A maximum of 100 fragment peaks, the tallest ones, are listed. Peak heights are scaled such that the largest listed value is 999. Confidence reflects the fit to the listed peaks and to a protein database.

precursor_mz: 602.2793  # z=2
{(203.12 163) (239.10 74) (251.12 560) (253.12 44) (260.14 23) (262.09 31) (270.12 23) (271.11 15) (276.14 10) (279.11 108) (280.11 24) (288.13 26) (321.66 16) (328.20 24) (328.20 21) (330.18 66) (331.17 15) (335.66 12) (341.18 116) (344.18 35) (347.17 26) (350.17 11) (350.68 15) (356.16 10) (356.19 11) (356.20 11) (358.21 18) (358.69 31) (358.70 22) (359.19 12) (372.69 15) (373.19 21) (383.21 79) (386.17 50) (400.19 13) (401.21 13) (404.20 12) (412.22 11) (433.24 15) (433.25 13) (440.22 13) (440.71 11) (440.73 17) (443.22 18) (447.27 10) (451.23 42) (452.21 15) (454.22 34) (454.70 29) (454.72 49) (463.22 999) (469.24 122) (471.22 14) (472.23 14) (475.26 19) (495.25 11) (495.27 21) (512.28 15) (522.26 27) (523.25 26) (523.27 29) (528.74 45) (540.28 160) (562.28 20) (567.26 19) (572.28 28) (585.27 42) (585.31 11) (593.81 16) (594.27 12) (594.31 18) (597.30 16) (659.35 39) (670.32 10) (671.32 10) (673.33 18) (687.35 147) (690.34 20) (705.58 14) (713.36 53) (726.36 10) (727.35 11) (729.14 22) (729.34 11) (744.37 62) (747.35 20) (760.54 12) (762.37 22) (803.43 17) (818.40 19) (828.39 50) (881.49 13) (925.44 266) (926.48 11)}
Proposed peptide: FMPDKQAFGY
Match confidence: very high, 99%
Calculated monoisotopic mass: 1202.5430 Da
Precursor mass error: +0.8 ppm
Explained intensity: 65%
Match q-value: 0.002
From protein: photosystem I (psaB, D9IXI4)
Position in protein: 954-963
Observed mass: 1202.544 Da
Order taken from the database: G9-Y10
Peak annotations: y2 (239.10), y3 (386.17), y5 (585.27), y6 (713.36), y7 (828.39), y8 (925.44), y8(2+) (463.22), y9(2+) (528.74), b2 (279.11), b6 (747.35), y8-H2O(2+) (454.22), y8-NH3(2+) (454.72), b6-H2O (729.34), a2 (251.12), KQA internal (328.20), PDK internal (341.18), QAF internal (347.17), DKQA internal (443.22), PDKQ internal (469.24), KQAF internal (475.26), PDKQA internal (540.28), PDKQAF internal (687.35)

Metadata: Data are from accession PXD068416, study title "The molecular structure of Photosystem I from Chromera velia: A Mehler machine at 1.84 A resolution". Species sampled: Chromera velia. Sample conditions: extract: in-gel tryptic digest. Proteins were proteolysed with trypsin. Instrument = timsTOF SCP.